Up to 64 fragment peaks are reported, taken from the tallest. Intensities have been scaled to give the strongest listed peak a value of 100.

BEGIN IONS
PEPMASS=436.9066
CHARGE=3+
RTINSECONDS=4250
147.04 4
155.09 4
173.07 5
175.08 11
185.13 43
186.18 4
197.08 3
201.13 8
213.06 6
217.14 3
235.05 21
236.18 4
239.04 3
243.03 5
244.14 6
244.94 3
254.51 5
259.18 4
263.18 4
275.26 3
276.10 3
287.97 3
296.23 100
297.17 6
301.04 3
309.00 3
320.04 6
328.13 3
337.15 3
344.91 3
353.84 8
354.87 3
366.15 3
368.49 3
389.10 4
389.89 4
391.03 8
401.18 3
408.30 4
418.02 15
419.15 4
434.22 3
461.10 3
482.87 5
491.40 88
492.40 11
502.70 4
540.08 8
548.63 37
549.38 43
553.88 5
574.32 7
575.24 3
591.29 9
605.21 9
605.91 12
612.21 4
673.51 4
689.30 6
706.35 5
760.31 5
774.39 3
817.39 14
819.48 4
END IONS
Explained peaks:
- 175.08: y1
- 185.13: a2
- 213.06: b2
- 296.23: y4++
- 328.13: b3
- 353.84: y5++
- 418.02: y7++
- 491.40: y8++
- 548.63: y9++
- 591.29: y4
- 605.21: y10++
- 706.35: y5
- 817.39: y7-NH3
Potential peptides:
1. VIDFGADIRFR, 99%
Calculated monoisotopic mass: 1307.6986 Da | Error: -0.5 ppm | Cleavages seen: 7 of 10 | Protein match: N-acetyl-gamma-glutamyl-phosphate reductase (argC, D6GTX7) | Protein's organism: Filifactor alocis | Observed mass: 1307.698 Da | Stretches of unproven order: G5-A6, I8-F10

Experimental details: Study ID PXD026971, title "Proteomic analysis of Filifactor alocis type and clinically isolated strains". The sample was sourced from Filifactor alocis. Conditions of this sample: material: cells; medium: fastidious anaerobe agar; time: 3 days; extract: tryptic digest (PreOmics iST). Cleaved with trypsin. MS2 spectra: HCD, acquired on Orbitrap Fusion. Fragment tolerance: 0.5 m/z.